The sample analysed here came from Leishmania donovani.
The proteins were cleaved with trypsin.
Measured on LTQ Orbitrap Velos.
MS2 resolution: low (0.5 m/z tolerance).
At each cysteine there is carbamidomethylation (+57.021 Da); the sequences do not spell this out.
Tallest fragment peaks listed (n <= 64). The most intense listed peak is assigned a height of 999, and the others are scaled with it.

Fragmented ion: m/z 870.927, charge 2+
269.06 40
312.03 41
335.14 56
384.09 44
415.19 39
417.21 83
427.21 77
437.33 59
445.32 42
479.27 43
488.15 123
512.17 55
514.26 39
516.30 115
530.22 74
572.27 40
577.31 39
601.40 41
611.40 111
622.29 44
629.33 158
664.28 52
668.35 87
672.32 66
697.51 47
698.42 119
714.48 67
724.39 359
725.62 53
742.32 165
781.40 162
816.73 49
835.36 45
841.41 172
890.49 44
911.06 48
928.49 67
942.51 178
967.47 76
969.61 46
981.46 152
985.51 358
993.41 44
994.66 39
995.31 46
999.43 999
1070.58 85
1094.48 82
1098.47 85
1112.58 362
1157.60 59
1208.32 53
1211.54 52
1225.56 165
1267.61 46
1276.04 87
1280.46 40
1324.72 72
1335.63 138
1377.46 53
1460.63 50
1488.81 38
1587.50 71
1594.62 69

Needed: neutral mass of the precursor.
1739.839 Da, from (m/z − 1.00728) × 2.

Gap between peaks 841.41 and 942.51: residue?
A residue mass of 101.05, that of threonine (T), matches the observed gap of 101.10.

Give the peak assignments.
y6 698.42; y7 +E[Methyl] 841.41; y8 +T 942.51; y9 +G 999.43; y10 +L 1112.58; y11 +I 1225.56; y12 +V 1324.72; b4 417.21; b5 +V 516.30; b6 +I 629.33; b7 +L 742.32; b15 1594.62; y9-H2O 981.46; y10-H2O 1094.48; b6-H2O 611.40; b7-H2O 724.39; b8-H2O 781.40; a5 488.15; a6 601.40; a7 714.48

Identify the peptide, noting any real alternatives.
TGEEVILGTE[Methyl]YAGEMK (strong, 85%) / TGEEVILGTEYAGE[Methyl]MK (very weak, 5%)
Localization is not certain.

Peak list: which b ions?
b4, b5, b6, b7 and b15.

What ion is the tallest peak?
m/z 999.43 corresponds to y9, i.e. the last 9 residues (GTEYAGEMK), charge 1+.

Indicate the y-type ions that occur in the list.
y6, y7, y8, y9, y10, y11 and y12.

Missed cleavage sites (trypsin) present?
No site was missed.